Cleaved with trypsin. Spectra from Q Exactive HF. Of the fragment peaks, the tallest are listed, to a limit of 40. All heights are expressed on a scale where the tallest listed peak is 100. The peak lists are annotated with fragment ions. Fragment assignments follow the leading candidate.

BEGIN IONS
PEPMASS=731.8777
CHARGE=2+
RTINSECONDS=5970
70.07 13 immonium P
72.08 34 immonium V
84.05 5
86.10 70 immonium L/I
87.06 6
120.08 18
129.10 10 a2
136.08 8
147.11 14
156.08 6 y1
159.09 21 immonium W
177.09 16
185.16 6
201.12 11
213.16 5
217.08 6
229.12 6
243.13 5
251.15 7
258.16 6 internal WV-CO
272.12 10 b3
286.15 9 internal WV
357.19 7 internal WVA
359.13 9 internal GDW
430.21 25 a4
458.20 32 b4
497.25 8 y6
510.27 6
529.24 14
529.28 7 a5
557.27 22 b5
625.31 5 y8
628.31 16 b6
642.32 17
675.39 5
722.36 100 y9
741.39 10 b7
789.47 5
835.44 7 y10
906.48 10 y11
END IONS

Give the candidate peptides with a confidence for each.
VGDWVALPGAGGGLGH
Estimated confidence: confident, 99%

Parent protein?
alcohol dehydrogenase (CNAG_07745, J9VTL4), residues 243 to 258 (shared; other genes: 1).

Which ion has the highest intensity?
What appears at m/z 722.36 is y9, namely the last 9 residues (PGAGGGLGH), charge 1+.

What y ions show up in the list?
y1, y6, y8, y9, y10 and y11.